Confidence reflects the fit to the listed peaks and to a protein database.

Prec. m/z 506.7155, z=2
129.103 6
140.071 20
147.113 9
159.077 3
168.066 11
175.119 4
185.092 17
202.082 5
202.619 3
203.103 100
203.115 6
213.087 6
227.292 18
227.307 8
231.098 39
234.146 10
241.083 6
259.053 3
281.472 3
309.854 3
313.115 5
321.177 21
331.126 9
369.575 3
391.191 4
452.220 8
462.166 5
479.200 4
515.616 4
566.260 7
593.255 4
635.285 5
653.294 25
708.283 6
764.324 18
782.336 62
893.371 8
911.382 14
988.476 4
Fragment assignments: 147.113 is y1 +K; 234.146 is y2 +S; 321.177 is y3 +S; 452.220 is y4 +M; 566.260 is y5 +N; 653.294 is y6 +S; 782.336 is y7 +E; 911.382 is y8 +E; 231.098 is b2 +TE; 129.103 is y1-18; 635.285 is y6-18; 764.324 is y7-18; 893.371 is y8-18; 213.087 is b2-18; 203.103 is a2; 202.082 is internal SN; 313.115 is internal ESN-18; 331.126 is internal ESN; 462.166 is internal ESNM
Proposed peptides: {"TEESNMSSK": "99%"}
Mods: none | Molecular formula: C38H65N11O19S | Theoretical neutral mass: 1011.4179 Da | Share of listed intensity explained: 73% | Backbone bonds with an ion: 8 of 8 | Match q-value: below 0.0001 | Neutral mass: 1011.416 Da | Residues whose order the peaks leave open: none

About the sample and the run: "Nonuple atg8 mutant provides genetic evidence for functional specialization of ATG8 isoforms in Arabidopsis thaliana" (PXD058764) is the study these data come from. Taxonomy: Arabidopsis thaliana. Conditions of this sample: strain: Col-0; material: seedlings, 7-day-old; extract: streptavidin pull-down of biotinylated proteins, on-bead trypsin digest. Proteins were cut into peptides with trypsin. Mass spectrometer: Orbitrap Exploris 480. Fragmentation method: HCD.